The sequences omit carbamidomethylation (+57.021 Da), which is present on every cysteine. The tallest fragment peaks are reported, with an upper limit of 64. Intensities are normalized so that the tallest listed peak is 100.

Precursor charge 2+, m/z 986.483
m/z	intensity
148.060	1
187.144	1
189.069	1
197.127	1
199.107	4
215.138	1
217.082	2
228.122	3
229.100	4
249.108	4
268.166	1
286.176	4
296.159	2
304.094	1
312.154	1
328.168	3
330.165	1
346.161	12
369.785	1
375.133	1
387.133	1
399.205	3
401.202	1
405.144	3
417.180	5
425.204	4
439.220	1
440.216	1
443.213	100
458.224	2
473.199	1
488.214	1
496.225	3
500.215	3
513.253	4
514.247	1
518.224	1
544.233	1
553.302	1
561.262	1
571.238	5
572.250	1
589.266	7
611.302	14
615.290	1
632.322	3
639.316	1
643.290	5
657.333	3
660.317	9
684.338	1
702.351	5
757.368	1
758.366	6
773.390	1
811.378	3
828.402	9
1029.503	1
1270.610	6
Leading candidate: GMDTLALPMVANFPAPPTE, 0.99
Modifications: none
Formula: C88H138N20O27S2
Intensity explained: 77%
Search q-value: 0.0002
Organism: Caulobacter vibrioides
Observed mass: 1970.951 Da
Specificity: one end was not made by the enzyme
Fragment matches: y1 at 148.060; int TL-28 at 187.144; b2 at 189.069; int TL-18 at 197.127; int PT at 199.107; int TL at 215.138; int DT at 217.082; int PM at 229.100; y2 at 249.108; int TLA-18 at 268.166; int TLA at 286.176; int PPT at 296.159; b3 at 304.094; int DTL-18 at 312.154; int PMV at 328.168; int DTL at 330.165; y3 at 346.161; b4-18 at 387.133; int PMVA at 399.205; int DTLA at 401.202; b4 at 405.144; y4-18 at 425.204; y4 at 443.213; b5-18 at 500.215; y5 at 514.247; b5 at 518.224; b6 at 589.266; y6 at 611.302; int PMVANF at 660.317; b7-18 at 684.338; b7 at 702.351; y7 at 758.366; b10 at 1029.503; y12 at 1270.610

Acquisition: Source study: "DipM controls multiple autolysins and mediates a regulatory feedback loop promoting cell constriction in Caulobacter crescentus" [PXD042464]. The sample originates from Caulobacter vibrioides. Conditions of this sample: strain: NA1000 derivative; material: cells; extract: anti-FLAG co-immunoprecipitation after formaldehyde crosslinking. Proteins were digested with trypsin. Acquisition details: instrument Q Exactive Plus, fragmentation HCD.